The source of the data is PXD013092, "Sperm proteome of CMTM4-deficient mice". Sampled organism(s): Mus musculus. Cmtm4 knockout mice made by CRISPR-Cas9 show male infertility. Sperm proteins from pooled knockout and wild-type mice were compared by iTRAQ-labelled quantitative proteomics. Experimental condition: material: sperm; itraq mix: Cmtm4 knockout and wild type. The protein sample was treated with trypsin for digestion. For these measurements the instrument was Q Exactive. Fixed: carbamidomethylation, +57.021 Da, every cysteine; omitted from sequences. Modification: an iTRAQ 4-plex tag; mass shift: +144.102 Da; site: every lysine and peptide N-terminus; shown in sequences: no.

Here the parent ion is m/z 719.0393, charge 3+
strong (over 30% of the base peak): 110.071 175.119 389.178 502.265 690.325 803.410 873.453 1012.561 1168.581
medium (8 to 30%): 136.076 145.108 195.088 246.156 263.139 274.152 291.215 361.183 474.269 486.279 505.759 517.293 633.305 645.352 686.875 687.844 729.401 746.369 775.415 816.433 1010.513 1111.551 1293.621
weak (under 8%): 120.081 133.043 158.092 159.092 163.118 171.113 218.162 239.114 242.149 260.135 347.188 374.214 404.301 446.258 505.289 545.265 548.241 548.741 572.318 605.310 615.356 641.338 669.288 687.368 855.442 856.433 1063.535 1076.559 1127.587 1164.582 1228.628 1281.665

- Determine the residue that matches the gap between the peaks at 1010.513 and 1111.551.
  The step is 101.038; threonine (T) has residue mass 101.048 and matches it.

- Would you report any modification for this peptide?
  No modification to report.

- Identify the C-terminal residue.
  Arginine, written R.

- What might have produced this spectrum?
  EDLMGLAIGTHGSNIQQAR
Match confidence: 0.98

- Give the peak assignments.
  175.12 -> y1; 246.16 -> y2; 374.21 -> y3; 615.36 -> y5; 729.40 -> y6; 816.43 -> y7; 873.45 -> y8; 1010.51 -> y9; 505.76 -> y9²⁺; 1111.55 -> y10; 1168.58 -> y11; 1281.67 -> y12; 641.34 -> y12²⁺; 274.15 -> b1; 389.18 -> b2; 502.27 -> b3; 633.31 -> b4; 690.33 -> b5; 803.41 -> b6; 158.09 -> y1-NH3; 855.44 -> y8-H2O; 856.43 -> b7-H2O; 1127.59 -> b10-H2O; 361.18 -> a2; 474.27 -> a3; 605.31 -> a4; 775.42 -> a6; 171.11 -> internal-GL; 195.09 -> internal-HG; 239.11 -> internal-TH; 242.15 -> internal-IQ; 110.07 -> imm. H; 145.11 -> cleaved tag

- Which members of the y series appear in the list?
  y1, y2, y3, y5, y6, y7, y8, y9, y10, y11 and y12.

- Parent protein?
  RNA-binding protein FXR1 (Fxr1, Q61584), residues 227 to 245.

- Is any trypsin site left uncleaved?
  Missed sites: 0.

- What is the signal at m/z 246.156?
  m/z 246.156 is labelled y2, which refers to the last 2 residues (AR), charge 1+.